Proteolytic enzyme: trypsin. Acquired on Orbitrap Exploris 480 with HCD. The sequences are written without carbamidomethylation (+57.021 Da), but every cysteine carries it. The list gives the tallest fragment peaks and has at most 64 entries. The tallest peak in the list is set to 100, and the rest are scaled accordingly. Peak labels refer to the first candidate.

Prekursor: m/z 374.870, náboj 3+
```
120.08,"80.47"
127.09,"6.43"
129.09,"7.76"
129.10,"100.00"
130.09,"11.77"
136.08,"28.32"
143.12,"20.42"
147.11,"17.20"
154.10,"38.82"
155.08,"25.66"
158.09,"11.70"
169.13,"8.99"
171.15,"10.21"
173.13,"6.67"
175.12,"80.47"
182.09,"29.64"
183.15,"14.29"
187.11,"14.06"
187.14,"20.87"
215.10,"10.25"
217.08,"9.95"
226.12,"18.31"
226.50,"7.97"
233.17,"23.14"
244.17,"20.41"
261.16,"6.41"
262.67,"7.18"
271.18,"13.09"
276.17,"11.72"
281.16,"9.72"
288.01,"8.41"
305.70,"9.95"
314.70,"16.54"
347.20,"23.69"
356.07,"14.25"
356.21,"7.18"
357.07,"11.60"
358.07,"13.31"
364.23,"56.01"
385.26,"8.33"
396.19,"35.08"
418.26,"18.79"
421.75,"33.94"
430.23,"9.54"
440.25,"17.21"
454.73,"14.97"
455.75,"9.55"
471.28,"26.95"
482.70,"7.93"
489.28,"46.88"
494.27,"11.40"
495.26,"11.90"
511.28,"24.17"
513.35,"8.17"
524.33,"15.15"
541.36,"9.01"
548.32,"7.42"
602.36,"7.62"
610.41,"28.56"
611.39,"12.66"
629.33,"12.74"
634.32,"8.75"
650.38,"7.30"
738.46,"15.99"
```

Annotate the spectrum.
175.12 (y1); 276.17 (y2); 347.20 (y3); 494.27 (y4); 454.73 (y7++); 511.28 (y8++); 629.33 (b5); 158.09 (y1-NH3); 187.14 (a2); 120.08 (imm(F))

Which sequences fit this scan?
TLREEFATR
Reliability: 0.99
Other possibilities: none found

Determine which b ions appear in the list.
b5.

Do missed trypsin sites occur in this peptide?
Missed after R3; count 1.

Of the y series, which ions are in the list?
y1, y2, y3, y4, y7 and y8.

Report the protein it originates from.
Golgi apparatus membrane protein tvp18 (TVP18, A0ABP0B742, Sporothrix eucalyptigena), residues 2 to 10; it is shared, with other genes numbering 1.